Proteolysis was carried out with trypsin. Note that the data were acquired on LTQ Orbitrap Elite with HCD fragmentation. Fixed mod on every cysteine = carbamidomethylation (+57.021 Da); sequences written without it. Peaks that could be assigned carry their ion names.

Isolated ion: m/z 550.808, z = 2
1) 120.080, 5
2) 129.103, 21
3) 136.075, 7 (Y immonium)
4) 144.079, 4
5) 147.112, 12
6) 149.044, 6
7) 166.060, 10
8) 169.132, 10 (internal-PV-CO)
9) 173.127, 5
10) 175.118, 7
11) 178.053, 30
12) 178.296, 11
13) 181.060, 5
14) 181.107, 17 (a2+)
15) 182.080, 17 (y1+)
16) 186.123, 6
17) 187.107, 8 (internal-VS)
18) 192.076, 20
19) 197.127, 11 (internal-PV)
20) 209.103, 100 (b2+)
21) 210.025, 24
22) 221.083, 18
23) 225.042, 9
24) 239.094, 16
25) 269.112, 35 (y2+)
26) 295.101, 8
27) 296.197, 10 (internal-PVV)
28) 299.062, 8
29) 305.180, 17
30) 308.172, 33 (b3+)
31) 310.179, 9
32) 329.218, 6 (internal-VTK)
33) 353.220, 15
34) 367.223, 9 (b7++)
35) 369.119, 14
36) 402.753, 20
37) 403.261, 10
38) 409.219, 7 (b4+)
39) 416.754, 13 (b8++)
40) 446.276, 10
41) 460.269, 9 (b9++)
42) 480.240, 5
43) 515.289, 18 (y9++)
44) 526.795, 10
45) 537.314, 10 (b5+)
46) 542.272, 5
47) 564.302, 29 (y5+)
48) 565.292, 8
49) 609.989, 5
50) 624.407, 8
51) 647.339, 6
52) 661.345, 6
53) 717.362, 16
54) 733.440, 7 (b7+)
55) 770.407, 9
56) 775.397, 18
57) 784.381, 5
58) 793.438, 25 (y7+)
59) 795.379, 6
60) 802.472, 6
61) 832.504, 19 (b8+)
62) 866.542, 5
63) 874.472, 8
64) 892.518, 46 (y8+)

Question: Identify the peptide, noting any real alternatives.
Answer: AHVTKPVVSY - very strong

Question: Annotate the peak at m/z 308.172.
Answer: The ion at m/z 308.172 is b3+, corresponding to the first 3 residues (AHV), charge 1+.